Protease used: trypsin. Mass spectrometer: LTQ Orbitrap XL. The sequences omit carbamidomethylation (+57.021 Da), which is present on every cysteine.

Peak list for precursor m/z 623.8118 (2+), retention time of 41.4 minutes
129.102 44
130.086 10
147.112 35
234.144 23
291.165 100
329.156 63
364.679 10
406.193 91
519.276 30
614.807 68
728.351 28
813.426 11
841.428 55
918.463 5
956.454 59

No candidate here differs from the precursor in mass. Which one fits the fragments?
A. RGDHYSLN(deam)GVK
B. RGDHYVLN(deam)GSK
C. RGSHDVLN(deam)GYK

Answer: B

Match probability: 99%
Interpreted peaks:
mz,ion
291.165,y3
406.193,y4
614.807,precursor-H2O++
329.156,b3
956.454,b8
841.428,b7
129.102,y1-H2O
147.112,y1
519.276,y5
728.351,b6
234.144,y2
364.679,b6++
130.086,y1-NH3
918.463,y8